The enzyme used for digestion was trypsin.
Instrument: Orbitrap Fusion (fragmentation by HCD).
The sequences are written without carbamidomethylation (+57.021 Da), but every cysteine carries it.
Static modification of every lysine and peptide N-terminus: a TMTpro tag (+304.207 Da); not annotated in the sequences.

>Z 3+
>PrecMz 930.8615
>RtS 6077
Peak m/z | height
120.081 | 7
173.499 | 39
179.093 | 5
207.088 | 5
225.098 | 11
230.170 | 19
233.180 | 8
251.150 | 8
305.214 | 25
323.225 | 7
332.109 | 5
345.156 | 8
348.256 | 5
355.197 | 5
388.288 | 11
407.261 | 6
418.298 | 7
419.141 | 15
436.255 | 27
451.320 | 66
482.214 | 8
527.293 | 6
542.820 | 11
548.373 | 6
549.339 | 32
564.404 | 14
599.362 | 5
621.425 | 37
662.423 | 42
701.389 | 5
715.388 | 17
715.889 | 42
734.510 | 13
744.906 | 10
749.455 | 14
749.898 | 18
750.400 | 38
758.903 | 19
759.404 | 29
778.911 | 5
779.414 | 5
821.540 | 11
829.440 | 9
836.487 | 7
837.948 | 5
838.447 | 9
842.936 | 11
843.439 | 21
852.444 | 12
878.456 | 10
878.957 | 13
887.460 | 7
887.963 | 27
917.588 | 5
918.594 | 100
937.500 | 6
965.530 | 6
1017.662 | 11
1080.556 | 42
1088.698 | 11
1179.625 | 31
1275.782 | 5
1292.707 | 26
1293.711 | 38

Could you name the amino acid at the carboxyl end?
Residue: lysine (K).

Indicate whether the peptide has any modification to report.
No.

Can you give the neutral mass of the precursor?
Multiplying (m/z − 1.00728) by 3 gives a neutral mass of 2789.563 Da.

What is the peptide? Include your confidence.
MLISSEDVLHSWAVPSLGLK
Probability correct: 99%

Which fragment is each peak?
| m/z | ion |
|---|---|
| 207.088 | int HS-H2O |
| 225.098 | int HS |
| 251.150 | int LH |
| 305.214 | intact tag |
| 332.109 | int SED |
| 345.156 | int SWA |
| 355.197 | int AVPS |
| 419.141 | int SSED |
| 436.255 | b1 |
| 451.320 | y1 |
| 482.214 | int HSWA |
| 549.339 | b2 |
| 564.404 | y2 |
| 621.425 | y3 |
| 662.423 | b3 |
| 715.388 | b10^2 |
| 734.510 | y4 |
| 749.455 | b4 |
| 749.898 | b11-H2O^2 |
| 758.903 | b11^2 |
| 759.404 | b11^2 iso1 |
| 821.540 | y5 |
| 836.487 | b5 |
| 842.936 | b12-H2O^2 |
| 843.439 | b12-H2O^2 iso1 |
| 878.456 | b13-H2O^2 |
| 878.957 | b13-H2O^2 iso1 |
| 887.460 | b13^2 |
| 918.594 | y6 |
| 965.530 | b6 |
| 1017.662 | y7 |
| 1080.556 | b7 |
| 1088.698 | y8 |
| 1179.625 | b8 |
| 1292.707 | b9 |
| 1293.711 | b9 iso1 |